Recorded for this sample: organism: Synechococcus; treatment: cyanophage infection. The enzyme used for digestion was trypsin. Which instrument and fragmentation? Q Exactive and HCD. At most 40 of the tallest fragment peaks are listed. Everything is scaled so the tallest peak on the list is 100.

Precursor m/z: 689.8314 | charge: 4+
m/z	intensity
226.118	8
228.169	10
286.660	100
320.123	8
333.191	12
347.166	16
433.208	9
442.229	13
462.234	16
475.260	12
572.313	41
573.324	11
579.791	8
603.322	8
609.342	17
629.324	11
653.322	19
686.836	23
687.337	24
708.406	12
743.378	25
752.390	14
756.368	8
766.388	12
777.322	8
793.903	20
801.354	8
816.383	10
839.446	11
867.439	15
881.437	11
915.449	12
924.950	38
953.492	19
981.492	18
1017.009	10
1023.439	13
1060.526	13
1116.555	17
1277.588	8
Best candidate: FGDGIM(ox)SAIDFTLDVDKVEDPKGDR
ID confidence: 0.70
Other contenders: FGDGIM(ox)SAIDFTIDVDKVEDPKGDR - 0.30
Leucine and isoleucine cannot be told apart here.
Measured neutral mass: 2755.296 Da
Assigned peaks (top candidate): 347.166 [y3] | 475.260 [y4] | 572.313 [y5] | 286.660 [y5^2] | 687.337 [y6] | 816.383 [y7] | 915.449 [y8] | 579.791 [y10^2] | 629.324 [y11^2] | 686.836 [y12^2] | 743.378 [y13^2] | 793.903 [y14^2] | 867.439 [y15^2] | 924.950 [y16^2] | 981.492 [y17^2] | 1017.009 [y18^2] | 1060.526 [y19^2] | 756.368 [y20^3] | 320.123 [b3] | 1023.439 [b10] | 777.322 [b8-18] | 228.169 [KV internal]